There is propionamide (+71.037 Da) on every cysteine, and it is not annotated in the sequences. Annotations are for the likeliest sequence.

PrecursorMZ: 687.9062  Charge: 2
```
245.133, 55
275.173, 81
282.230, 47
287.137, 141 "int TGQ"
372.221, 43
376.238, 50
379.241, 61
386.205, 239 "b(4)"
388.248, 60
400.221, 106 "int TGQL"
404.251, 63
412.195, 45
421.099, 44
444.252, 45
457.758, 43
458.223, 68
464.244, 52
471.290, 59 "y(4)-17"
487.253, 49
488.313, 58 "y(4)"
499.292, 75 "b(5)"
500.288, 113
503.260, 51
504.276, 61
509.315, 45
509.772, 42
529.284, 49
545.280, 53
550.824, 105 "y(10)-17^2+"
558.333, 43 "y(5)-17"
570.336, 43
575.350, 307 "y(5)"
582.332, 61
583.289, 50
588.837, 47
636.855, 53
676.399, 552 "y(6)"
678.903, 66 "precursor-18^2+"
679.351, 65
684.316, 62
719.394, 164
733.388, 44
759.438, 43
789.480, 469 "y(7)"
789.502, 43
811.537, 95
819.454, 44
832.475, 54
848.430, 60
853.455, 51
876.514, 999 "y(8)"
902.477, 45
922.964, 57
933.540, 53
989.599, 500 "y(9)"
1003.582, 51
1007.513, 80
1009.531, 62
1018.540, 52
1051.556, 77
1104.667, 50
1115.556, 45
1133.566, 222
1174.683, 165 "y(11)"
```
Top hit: VTGQLSLTSLSLR [very strong, 99%]
Calculated monoisotopic mass: 1373.7878 Da; Error: +7.3 ppm; Share of listed intensity explained: 56%; Bond coverage: 7 of 12; Observed mass: 1373.798 Da

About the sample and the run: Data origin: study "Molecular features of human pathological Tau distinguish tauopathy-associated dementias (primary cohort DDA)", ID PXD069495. The analysed material came from Homo sapiens. Sample details: material: cerebral cortex; clinical group: chronic traumatic encephalopathy; extract: sarkosyl-insoluble fraction. Cleaved with trypsin. MS used: timsTOF Pro.